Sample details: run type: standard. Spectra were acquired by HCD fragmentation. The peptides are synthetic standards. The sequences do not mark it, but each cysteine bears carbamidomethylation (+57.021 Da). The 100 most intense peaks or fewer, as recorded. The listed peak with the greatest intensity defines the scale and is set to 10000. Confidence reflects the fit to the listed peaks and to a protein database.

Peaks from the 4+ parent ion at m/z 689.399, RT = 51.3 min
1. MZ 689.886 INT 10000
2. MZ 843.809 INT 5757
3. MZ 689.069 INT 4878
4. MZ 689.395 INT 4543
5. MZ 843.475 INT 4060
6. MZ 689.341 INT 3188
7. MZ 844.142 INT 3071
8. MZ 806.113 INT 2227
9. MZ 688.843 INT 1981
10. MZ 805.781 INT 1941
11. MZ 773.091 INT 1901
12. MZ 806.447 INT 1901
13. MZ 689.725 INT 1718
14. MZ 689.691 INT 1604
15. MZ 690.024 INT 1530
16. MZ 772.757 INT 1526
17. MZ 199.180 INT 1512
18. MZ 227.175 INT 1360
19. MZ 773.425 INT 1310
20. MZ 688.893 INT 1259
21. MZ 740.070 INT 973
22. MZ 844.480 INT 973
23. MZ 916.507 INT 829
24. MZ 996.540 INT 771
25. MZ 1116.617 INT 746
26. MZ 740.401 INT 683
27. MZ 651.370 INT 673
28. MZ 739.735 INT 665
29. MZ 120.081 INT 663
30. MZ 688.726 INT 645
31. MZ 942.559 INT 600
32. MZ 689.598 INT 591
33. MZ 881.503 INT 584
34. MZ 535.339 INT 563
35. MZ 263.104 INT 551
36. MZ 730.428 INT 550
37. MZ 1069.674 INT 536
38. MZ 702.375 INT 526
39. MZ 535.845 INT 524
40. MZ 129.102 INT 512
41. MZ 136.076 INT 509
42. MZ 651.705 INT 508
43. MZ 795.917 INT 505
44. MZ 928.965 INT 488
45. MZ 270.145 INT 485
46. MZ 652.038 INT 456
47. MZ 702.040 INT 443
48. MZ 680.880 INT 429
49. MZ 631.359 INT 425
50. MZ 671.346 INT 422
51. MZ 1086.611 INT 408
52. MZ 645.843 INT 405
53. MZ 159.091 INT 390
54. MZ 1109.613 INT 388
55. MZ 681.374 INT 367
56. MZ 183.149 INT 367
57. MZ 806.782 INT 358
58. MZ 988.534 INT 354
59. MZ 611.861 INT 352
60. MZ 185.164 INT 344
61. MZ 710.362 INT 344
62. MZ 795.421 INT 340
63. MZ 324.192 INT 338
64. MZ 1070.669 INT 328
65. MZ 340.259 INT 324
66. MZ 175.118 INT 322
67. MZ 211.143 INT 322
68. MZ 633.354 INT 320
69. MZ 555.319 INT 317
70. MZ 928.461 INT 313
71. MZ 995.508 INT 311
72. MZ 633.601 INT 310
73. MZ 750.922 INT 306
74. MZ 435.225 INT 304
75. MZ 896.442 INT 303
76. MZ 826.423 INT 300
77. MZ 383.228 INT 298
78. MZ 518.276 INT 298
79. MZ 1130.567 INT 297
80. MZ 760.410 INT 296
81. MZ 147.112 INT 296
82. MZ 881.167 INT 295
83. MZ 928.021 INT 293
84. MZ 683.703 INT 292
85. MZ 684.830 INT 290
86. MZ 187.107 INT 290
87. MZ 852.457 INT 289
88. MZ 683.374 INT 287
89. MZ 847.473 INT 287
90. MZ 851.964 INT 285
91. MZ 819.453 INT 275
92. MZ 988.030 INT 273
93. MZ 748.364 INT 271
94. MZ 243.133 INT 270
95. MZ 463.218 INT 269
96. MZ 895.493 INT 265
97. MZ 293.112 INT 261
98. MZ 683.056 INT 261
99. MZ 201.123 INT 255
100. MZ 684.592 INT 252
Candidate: LLIVVLESGKIAVEYRPSEDIVGVR
ID confidence: very strong
Elemental formula: C125H212N32O37
Calculated mass: 2753.5691 Da
Matched intensity: 45%
Cleavages seen: 12 of 24
Measured neutral mass: 2753.567 Da
Ion assignments:
m/z 175.118: y1
m/z 645.843: y11^2
m/z 710.362: y12^2
m/z 795.421: y14^2
m/z 851.964: y15^2
m/z 988.030: y18^2
m/z 702.040: y19^3
m/z 739.735: y20^3
m/z 772.757: y21^3
m/z 805.781: y22^3
m/z 843.475: y23^3
m/z 881.167: y24^3
m/z 227.175: b2
m/z 340.259: b3
m/z 1109.613: y10-H2O
m/z 199.180: a2
m/z 689.395: parent^4
m/z 463.218: int. AVEY
m/z 136.076: Imm-Y
m/z 702.375: y19^3 M+1
m/z 740.070: y20^3 M+1
m/z 740.401: y20^3 M+2
m/z 773.091: y21^3 M+1
m/z 773.425: y21^3 M+2
m/z 795.917: y14^2 M+1
m/z 806.113: y22^3 M+1
m/z 806.447: y22^3 M+2
m/z 806.782: y22^3 M+3
m/z 843.809: y23^3 M+1
m/z 844.142: y23^3 M+2
m/z 844.480: y23^3 M+3
m/z 881.503: y24^3 M+1
m/z 988.534: y18^2 M+1